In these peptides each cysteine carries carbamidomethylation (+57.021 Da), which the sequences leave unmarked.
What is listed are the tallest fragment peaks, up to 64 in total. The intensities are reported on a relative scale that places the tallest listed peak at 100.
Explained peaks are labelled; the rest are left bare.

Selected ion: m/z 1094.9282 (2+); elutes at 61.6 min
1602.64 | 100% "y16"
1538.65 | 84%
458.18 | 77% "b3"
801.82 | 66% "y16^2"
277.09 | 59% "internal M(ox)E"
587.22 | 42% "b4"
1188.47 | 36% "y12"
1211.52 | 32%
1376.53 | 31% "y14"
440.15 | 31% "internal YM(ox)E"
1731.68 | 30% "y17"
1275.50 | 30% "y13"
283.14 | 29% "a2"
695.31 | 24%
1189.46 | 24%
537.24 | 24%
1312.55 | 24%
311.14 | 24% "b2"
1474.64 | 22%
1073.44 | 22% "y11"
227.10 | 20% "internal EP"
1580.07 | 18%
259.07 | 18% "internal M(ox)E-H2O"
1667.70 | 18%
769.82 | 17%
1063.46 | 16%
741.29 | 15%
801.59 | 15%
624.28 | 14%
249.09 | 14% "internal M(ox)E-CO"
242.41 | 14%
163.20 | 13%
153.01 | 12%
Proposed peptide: FYM(ox)EPETSDSGSM(diox)ASGSMAR
Match confidence: 25%
Not ruled out: FYM(ox)EPETSDSGSMASGSM(diox)AR (confidence 10%); none of these (confidence 65%)
The doubt is over which residue is modified.

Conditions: Sample origin: Arabidopsis thaliana. SDS-PAGE band excised, reduced (DTT), alkylated (iodoacetamide), in-gel trypsin digest; nanoLC C18 (Easy-nLC 1000) coupled to Q Exactive Plus, positive mode, DDA top10 HCD. Sample conditions: extract: in-gel trypsin digest. Digestion: trypsin.